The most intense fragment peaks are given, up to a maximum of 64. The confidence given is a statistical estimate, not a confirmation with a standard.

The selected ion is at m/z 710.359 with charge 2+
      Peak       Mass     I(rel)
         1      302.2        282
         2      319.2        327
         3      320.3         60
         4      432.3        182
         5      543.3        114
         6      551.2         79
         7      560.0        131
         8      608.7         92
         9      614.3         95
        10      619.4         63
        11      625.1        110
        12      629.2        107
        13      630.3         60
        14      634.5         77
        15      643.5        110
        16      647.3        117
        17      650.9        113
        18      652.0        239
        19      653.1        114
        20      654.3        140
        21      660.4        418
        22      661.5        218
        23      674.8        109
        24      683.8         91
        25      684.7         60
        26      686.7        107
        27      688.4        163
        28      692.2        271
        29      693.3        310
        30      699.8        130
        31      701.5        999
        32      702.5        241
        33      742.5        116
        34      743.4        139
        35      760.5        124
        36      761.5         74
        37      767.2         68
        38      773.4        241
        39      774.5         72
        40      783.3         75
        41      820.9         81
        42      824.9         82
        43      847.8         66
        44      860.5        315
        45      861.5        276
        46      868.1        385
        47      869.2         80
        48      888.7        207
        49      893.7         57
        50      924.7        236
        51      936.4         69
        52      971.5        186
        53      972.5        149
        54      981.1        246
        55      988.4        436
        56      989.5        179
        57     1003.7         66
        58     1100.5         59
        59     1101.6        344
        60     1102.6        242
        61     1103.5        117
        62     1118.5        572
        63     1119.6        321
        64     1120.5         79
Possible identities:
1. NGFIQSLKDDPSV - 99%
Modified residues: none
Backbone bonds with an ion: 9 of 12
Protein: Immunoglobulin G-binding protein A (spa, P38507)
Protein positions: 297-309
Observed mass: 1418.703 Da
Order not fixed by the main ion series: N1-G2, K8-D9, P11-S12
Annotation:
302.2 y3
319.2 b3
432.3 b4
543.3 b5-17
619.4 a6
625.1 y11^2
647.3 b6
652.0 b12^2
660.4 y6
661.5 y6+i
701.5 precursor-18^2
742.5 b7-18
743.4 b7-17
760.5 b7
761.5 b7+i
773.4 y7
774.5 y7+i
860.5 y8
971.5 y9-17
988.4 y9
989.5 y9+i
1003.7 b9
1100.5 b10-18
1101.6 y10
1102.6 y10+i
1118.5 b10
1119.6 b10+i

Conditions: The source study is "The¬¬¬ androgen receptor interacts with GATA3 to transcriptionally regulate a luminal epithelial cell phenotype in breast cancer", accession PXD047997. The sample derives from Homo sapiens. Recorded for this sample: material: breast cancer cell line chromatin; extract: chromatin immunoprecipitation (RIME). Digestion protease: trypsin. Mass spectrometer: LTQ Orbitrap Velos. Fragmentation method: CID. Fragments were measured at unit resolution, so match them within 0.5 m/z.